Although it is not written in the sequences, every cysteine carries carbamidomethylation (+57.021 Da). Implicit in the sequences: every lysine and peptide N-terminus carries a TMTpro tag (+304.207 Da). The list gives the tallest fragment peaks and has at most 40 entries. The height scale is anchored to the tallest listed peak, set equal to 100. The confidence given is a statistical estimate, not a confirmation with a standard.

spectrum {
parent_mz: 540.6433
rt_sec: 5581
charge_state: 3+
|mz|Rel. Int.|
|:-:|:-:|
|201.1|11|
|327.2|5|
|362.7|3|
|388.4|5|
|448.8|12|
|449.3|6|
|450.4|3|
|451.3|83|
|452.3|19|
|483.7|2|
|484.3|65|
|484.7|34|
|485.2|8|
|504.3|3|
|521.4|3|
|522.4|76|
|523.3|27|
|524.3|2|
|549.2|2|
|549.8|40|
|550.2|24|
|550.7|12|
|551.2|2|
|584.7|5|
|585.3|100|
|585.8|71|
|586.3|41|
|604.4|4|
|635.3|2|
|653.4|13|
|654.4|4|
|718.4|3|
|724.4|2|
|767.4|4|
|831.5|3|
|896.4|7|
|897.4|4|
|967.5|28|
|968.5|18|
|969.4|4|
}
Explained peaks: 585.3 is b(7) 2+; 451.3 is y(1); 522.4 is y(2); 484.3 is b(5) 2+; 549.8 is b(6) 2+; 967.5 is b(5); 523.3 is y(2) isotope; 452.3 is y(1) isotope; 968.5 is b(5) isotope; 653.4 is y(3); 448.8 is b(4) 2+; 896.4 is b(4); 327.2 is y(3) 2+; 897.4 is b(4) isotope; 654.4 is y(3) isotope; 767.4 is b(3); 604.4 is b(2); 504.3 is y(2)-H2O; 362.7 is y(4) 2+; 724.4 is y(4); 635.3 is y(3)-H2O
Best hit: WLYEAMAK
Confidence: 99%
Theoretical neutral mass: 1618.9038 Da
Bonds covered: 6 of 7
Measured neutral mass: 1618.908 Da

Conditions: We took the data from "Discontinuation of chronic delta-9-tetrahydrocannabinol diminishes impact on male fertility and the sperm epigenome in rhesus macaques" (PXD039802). Sample species: Macaca mulatta. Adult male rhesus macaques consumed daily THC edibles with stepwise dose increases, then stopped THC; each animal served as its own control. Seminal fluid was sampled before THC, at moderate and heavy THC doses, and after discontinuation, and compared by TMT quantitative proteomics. The proteins underwent trypsin digestion. These spectra were measured on Orbitrap Fusion. Fragment m/z values are accurate only to about 0.5.